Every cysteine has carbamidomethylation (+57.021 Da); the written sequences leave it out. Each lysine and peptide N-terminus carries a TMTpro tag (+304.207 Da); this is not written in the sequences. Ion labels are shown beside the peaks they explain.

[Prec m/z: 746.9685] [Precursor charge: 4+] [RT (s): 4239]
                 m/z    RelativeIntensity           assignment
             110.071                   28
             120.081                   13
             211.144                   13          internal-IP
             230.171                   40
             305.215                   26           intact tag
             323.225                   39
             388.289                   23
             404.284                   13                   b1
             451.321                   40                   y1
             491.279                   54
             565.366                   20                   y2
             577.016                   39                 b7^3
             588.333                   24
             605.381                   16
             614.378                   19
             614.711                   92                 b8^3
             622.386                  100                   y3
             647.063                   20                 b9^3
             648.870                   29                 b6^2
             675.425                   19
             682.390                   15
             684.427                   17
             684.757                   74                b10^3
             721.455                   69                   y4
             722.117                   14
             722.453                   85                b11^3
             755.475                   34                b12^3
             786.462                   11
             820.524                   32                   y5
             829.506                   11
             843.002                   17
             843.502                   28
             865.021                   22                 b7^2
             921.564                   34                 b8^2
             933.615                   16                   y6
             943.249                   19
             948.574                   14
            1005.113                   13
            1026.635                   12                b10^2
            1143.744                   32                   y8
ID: VKSEEDKIPLLVVGNK
Estimated probability: 0.99
Mods: only the fixed ones
Mass error: +0.7 ppm
Share of listed intensity explained: 65%
Backbone bonds with an ion: 11 of 15
Organism: Mus musculus
Order not shown by the fragments: K2-D6

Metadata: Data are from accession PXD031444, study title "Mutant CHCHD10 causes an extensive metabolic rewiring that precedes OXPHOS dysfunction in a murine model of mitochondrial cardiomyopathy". The sample was obtained from Mus musculus. Sample conditions: material: heart. Cleaved with trypsin. Instrument: Orbitrap Fusion Lumos; fragmentation: HCD.